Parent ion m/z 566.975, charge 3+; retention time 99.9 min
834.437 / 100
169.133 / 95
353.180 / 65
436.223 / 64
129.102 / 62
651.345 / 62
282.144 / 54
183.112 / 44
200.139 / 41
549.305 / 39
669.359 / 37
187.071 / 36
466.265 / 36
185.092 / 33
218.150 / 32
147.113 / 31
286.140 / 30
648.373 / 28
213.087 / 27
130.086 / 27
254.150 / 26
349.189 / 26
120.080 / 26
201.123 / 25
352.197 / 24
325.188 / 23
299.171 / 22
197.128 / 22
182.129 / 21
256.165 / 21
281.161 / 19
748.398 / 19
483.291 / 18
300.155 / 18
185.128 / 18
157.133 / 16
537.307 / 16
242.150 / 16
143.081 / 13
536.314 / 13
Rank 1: QVAALADPVGEVLSMAK (0.99)
Modifications: none
Monoisotopic mass: 1697.9022 Da
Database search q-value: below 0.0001
Protein: Gamma-glutamyl phosphate reductase (proA, A0A0B6AVW8)
Measured neutral mass: 1697.903 Da
Marked peaks: {"834.437": "y8", "169.133": "int PV-CO", "353.180": "b4-NH3", "436.223": "y4", "129.102": "y1-H2O", "651.345": "b7-H2O", "282.144": "b3-NH3", "200.139": "a2", "549.305": "y5", "669.359": "b7", "187.071": "int AD", "466.265": "b5-NH3", "185.092": "int DP-CO", "218.150": "y2", "147.113": "y1", "286.140": "int VGE", "648.373": "y6", "213.087": "int DP", "130.086": "y1-NH3", "254.150": "int PVG", "349.189": "y3", "201.123": "y2-NH3", "352.197": "b4-H2O", "299.171": "b3", "197.128": "int PV", "256.165": "int AAL", "281.161": "b3-H2O", "748.398": "b8-H2O", "483.291": "b5", "300.155": "int LAD", "185.128": "int AL", "157.133": "int AL-CO", "537.307": "b6-NH3", "242.150": "int VAA", "143.081": "int AA", "536.314": "b6-H2O"}

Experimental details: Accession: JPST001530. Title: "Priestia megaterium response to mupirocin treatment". The sample under study is from Priestia megaterium NBRC 15308 = ATCC 14581. The study examines the expression of two isoleucyl-tRNA synthetase genes (ileS1, constitutive; ileS2, stress-induced and conferring mupirocin resistance) in Priestia megaterium. Cells were grown under control conditions and with mupirocin, and their proteomes were analysed. Sample conditions: strain: NBRC 15308 (ATCC 14581). Digest: trypsin. Mass spectrometer: Q Exactive.